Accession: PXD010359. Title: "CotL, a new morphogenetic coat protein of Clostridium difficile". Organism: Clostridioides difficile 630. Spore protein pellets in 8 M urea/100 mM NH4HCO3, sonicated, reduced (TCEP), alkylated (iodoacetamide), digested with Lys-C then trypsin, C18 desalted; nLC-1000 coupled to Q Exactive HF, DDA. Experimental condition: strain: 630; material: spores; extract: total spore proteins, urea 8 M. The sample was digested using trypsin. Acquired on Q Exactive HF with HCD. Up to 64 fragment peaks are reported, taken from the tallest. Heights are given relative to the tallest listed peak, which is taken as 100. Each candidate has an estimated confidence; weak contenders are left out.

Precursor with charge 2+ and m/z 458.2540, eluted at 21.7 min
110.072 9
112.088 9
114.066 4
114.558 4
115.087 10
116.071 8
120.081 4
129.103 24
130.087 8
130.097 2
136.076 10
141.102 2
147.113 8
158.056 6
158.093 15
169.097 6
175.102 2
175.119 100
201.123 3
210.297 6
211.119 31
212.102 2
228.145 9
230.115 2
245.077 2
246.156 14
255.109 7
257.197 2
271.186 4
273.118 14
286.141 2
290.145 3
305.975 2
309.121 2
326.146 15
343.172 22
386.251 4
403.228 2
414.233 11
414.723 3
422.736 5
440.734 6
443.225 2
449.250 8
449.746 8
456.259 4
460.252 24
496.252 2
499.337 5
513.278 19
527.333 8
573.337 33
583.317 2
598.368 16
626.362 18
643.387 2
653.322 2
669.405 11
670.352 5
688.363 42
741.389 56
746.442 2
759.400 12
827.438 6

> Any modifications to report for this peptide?
No, nothing to report.

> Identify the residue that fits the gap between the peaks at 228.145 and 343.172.
The spacing of 115.027 matches aspartate (D), whose residue mass is 115.027.

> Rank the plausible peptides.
{"ARDLGLDR": "secure, 99%"}

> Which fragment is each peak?
y1 175.119; y2 290.145; y3 403.228; y4 460.252; y5 573.337; y6 688.363; y7(2+) 422.736; b2 228.145; b3 343.172; b4 456.259; b5 513.278; b6 626.362; b7 741.389; y1-NH3 158.093; y2-NH3 273.118; y4-NH3 443.225; y6-H2O 670.352; y7-NH3 827.438; b2-NH3 211.119; b3-NH3 326.146; b5-NH3 496.252; a6 598.368; prec-H2O(2+) 449.250; prec-NH3(2+) 449.746; int(DLG) 286.141; Imm-R-NH3 112.088

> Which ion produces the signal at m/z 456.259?
At m/z 456.259 the ion is b4, which denotes the first 4 residues (ARDL), charge 1+.

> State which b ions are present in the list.
b2, b3, b4, b5, b6 and b7.

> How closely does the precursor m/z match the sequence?
Theory gives m/z 458.2540; the error is then +0.1 ppm.